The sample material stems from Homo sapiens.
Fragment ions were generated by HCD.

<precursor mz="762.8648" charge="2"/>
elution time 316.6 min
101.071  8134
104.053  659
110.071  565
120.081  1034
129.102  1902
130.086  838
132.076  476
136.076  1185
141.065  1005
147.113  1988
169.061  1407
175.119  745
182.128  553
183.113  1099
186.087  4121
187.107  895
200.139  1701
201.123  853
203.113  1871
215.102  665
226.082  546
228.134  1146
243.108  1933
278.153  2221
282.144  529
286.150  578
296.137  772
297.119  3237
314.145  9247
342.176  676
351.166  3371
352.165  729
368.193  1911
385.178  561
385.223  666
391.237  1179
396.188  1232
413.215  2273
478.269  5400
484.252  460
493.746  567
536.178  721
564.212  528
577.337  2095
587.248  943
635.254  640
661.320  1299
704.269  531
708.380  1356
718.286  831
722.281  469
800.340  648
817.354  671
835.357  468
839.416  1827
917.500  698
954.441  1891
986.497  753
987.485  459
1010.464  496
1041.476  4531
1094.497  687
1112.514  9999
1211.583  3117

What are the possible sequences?
ANQVASDMMVSLMK (confidence 0.99)

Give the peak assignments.
147.113,y1
278.153,y2
391.237,y3
478.269,y4
577.337,y5
708.380,y6
839.416,y7
954.441,y8
1041.476,y9
1112.514,y10
1211.583,y11
186.087,b2
314.145,b3
413.215,b4
484.252,b5
817.354,b8
129.102,y1-H2O
130.086,y1-NH3
1094.497,y10-H2O
661.320,y12-H2O²⁺
169.061,b2-NH3
296.137,b3-H2O
297.119,b3-NH3
396.188,b4-NH3
286.150,a3
183.113,int(SL-H2O)
187.107,int(VS)
200.139,int(QV-CO)
201.123,int(SL)
228.134,int(QV)
243.108,int(NQ)
342.176,int(NQV)
101.071,immonium Q
104.053,immonium M

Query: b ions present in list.
b2, b3, b4, b5 and b8.

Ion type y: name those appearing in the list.
y1, y2, y3, y4, y5, y6, y7, y8, y9, y10 and y11.

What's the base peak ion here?
m/z 1112.514 corresponds to y10, i.e. the last 10 residues (ASDMMVSLMK), charge 1+.

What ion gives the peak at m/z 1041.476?
m/z 1041.476 is y9: the last 9 residues (SDMMVSLMK), charge 1+.